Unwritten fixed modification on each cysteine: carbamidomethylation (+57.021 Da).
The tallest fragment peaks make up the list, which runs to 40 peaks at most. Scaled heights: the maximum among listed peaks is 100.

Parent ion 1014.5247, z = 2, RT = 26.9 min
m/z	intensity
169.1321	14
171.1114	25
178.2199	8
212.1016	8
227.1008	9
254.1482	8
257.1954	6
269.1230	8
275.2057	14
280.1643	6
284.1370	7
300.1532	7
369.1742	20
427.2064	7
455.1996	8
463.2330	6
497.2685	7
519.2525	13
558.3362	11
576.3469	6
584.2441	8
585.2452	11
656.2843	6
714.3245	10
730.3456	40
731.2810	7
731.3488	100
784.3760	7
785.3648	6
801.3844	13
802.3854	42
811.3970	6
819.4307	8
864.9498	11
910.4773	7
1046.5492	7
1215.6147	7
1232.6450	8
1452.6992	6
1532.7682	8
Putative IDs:
1. VAEPVGDKWQVNEW[+15.9949]VKK (confidence 0.75)
2. none of these (confidence 0.25)
Annotated peaks: y2 275.21, y4 576.35, y6 819.43, y8 1046.55, y12 1532.77, y14^2 864.95, b2 171.11, b3 300.15, b13 1452.70, y2-H2O 257.20, y4-H2O 558.34, y9-NH3 1215.61, int(PVG) 254.15, int(PVGD) 369.17, int(PVGDK) 497.27

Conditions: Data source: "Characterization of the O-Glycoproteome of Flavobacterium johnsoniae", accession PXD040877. The sample was prepared from Flavobacterium johnsoniae UW101. The sample: strain: UW101; material: soluble fraction; extract: SDS-PAGE gel bands, trypsin digest. Protease used: trypsin. What were the spectra measured on? Orbitrap Fusion Lumos.